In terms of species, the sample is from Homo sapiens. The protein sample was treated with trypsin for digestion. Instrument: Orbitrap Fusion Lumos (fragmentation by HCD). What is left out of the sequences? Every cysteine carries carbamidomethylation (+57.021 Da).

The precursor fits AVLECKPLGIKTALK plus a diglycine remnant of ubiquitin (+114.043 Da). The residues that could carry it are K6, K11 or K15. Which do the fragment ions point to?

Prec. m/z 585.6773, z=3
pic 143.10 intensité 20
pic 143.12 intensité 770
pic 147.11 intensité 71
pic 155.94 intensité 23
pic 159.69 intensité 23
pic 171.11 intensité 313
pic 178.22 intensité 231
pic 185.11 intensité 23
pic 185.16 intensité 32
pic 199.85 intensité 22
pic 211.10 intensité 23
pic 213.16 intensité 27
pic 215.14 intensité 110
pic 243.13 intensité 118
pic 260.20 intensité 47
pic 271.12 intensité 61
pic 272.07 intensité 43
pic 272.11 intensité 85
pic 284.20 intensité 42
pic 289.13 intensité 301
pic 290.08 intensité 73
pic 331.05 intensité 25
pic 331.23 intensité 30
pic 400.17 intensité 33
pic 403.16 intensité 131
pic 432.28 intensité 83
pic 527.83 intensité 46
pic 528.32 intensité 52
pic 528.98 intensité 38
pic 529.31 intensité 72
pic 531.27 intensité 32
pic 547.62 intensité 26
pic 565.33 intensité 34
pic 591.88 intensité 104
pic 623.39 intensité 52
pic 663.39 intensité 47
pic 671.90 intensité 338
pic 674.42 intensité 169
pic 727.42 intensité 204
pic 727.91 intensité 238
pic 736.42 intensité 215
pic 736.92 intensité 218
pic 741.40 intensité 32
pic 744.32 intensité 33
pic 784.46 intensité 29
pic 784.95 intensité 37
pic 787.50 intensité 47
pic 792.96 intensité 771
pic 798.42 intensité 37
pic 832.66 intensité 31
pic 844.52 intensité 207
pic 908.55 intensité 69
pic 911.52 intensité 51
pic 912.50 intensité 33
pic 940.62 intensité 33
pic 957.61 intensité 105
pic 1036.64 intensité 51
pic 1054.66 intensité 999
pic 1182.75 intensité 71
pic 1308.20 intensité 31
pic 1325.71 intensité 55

The modification lies on K11, hence AVLECKPLGIK(gg)TALK. Agreement with y1 at 147.11, y2 at 260.20 and y4 at 432.28 is found for K11 but not for K15. The site that agrees with y5 at 674.42, y7 at 844.52 and y9 at 1054.66 is K11 and not K6.

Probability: 0.99
Assignments:
m/z 147.11: y1 +K
m/z 260.20: y2 +L
m/z 331.23: y3 +A
m/z 432.28: y4 +T
m/z 674.42: y5 +K(gg)
m/z 787.50: y6 +I
m/z 844.52: y7 +G
m/z 957.61: y8 +L
m/z 1054.66: y9 +P
m/z 527.83: y9++
m/z 1182.75: y10 +K
m/z 591.88: y10++
m/z 671.90: y11++ +C
m/z 736.42: y12++ +E
m/z 792.96: y13++ +L
m/z 171.11: b2 +AV
m/z 284.20: b3 +L
m/z 798.42: b7
m/z 1036.64: y9-H2O
m/z 663.39: y11-NH3++
m/z 727.42: y12-H2O++
m/z 143.12: a2
m/z 185.16: internal VL-CO
m/z 213.16: internal VL
m/z 215.14: internal LE-CO
m/z 243.13: internal LE
m/z 289.13: internal CK
m/z 290.08: internal EC
m/z 403.16: internal LEC
m/z 623.39: internal PLGIK(gg)
m/z 727.91: y12-H2O++ iso1
m/z 736.92: y12++ iso1